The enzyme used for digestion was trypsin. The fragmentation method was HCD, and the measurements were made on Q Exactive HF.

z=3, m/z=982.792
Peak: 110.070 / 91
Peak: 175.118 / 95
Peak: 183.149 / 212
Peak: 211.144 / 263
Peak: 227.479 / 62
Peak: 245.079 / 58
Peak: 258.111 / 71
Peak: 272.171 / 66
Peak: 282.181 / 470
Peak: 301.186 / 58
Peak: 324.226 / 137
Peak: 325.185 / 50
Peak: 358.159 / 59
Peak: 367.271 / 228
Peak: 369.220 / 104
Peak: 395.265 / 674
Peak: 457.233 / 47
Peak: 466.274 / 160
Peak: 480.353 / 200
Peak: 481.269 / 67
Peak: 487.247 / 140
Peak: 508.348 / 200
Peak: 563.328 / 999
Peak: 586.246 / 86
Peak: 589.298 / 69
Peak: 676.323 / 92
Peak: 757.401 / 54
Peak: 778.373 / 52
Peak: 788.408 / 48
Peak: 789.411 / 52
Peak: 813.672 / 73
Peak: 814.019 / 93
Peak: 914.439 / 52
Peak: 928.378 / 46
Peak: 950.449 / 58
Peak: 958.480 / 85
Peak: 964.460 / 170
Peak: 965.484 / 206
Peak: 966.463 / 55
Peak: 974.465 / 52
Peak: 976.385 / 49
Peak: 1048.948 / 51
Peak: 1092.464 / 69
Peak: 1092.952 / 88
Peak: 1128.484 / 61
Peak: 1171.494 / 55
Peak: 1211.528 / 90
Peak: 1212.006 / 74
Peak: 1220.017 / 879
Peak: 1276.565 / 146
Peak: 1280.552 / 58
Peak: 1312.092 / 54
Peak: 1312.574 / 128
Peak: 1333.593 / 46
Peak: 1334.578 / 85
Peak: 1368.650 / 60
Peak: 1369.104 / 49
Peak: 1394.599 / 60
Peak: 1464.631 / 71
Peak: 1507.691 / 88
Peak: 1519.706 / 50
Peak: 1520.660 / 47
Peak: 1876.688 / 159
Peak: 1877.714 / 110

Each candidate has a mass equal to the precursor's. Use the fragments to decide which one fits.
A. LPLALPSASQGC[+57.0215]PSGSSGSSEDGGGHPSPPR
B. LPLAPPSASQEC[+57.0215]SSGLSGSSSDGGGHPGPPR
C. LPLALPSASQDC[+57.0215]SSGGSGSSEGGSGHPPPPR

Candidate C.

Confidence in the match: very high
Assigned peaks:
175.12 → y1
272.17 → y2
369.22 → y3
466.27 → y4
563.33 → y5
757.40 → y7
958.48 → y10
1519.71 → y17
1048.95 → y22 2+
1092.46 → y23 2+
1171.49 → y25 2+
1220.02 → y26 2+
1276.57 → y27 2+
1312.09 → y28 2+
211.14 → b2
324.23 → b3
395.27 → b4
508.35 → b5
976.39 → y21-NH3 2+
1280.55 → b28-H2O 2+
183.15 → a2
367.27 → a4
480.35 → a5
282.18 → internal PLA
586.25 → internal PSASQD
110.07 → Imm-H